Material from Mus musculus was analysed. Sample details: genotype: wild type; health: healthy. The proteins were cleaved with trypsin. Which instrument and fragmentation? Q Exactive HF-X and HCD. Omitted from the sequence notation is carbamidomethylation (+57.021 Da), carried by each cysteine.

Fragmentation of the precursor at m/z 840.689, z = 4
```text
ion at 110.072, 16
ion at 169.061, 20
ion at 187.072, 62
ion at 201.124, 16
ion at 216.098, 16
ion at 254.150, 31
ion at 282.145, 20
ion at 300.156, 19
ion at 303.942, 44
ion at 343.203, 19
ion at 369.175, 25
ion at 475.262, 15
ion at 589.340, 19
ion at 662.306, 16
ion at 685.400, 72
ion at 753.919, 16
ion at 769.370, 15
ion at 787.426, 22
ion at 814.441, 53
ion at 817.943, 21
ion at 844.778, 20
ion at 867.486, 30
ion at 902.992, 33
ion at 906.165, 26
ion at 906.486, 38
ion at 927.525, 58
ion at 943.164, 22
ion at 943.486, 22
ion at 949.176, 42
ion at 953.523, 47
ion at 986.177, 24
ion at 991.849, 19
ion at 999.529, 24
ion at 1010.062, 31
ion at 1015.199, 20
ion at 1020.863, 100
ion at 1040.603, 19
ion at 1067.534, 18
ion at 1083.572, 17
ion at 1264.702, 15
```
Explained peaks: 110.072 Imm-H; 169.061 b2-H2O; 187.072 b2; 201.124 int(IS); 216.098 int(SQ); 282.145 b3-H2O; 300.156 b3; 343.203 y7^2; 369.175 b4-H2O; 475.262 y5; 589.340 y11^2; 662.306 b12-H2O^2; 685.400 y7; 753.919 y14^2; 769.370 b14-H2O^2; 814.441 y8; 817.943 y15^2; 844.778 y23^3; 867.486 y16^2; 902.992 y17^2; 906.165 y25^3; 927.525 y9; 949.176 y26^3; 953.523 y18^2; 986.177 b27^3; 991.849 y27^3; 1010.062 y19^2; 1015.199 b28^3; 1020.863 y28^3; 1040.603 y10; 1083.572 y20^2; 1264.702 y12
Best hit: EGISQEALHTQM(ox)LTAVQEISHLIEPLASAAR (prob. 99%)
PTMs: oxidation on M12
Molecular formula: C144H239N41O49S
Calculated mass: 3358.7191 Da
Share of listed intensity explained: 81%
Cleavages seen: 22 of 30
Taxon: Mus musculus
Measured neutral mass: 3358.727 Da
Order not shown by the fragments: E1-G2, A7-L8, H9-Q11, E18-I19, P25-L26, A29-R31